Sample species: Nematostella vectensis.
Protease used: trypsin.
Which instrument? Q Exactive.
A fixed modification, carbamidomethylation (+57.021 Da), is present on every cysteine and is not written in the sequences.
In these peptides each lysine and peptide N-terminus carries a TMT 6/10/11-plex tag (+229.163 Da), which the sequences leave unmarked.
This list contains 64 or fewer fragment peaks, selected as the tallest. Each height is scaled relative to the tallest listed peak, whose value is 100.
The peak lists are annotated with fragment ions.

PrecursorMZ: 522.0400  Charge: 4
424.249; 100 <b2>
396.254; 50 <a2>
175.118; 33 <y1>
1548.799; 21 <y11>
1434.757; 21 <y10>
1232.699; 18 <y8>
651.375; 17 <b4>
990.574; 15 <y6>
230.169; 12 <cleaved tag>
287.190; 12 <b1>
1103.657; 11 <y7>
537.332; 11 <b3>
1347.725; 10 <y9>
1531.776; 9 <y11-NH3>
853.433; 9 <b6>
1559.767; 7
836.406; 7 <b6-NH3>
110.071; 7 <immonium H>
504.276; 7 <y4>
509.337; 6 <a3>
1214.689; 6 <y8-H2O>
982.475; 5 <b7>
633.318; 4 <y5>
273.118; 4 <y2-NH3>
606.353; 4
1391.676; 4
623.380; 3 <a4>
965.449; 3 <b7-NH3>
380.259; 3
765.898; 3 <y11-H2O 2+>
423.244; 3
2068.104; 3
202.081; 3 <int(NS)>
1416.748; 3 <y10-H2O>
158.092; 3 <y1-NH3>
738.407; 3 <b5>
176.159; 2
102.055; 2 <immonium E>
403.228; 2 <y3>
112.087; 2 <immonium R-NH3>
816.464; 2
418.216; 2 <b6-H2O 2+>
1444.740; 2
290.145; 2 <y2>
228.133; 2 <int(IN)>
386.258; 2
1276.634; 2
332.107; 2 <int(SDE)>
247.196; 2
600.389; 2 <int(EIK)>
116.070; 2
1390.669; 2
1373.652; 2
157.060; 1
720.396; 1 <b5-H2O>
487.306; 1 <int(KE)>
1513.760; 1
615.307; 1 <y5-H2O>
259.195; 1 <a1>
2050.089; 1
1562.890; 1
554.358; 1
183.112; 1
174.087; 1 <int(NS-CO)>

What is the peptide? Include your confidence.
- GHINSDEIKETIDR - 0.99

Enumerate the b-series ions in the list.
b1, b2, b3, b4, b5, b6 and b7.

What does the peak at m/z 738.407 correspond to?
Assignment for m/z 738.407: b5, i.e. the first 5 residues (GHINS), charge 1+.

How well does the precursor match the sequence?
The deviation from the calculated m/z of 522.0390 is +2.0 ppm.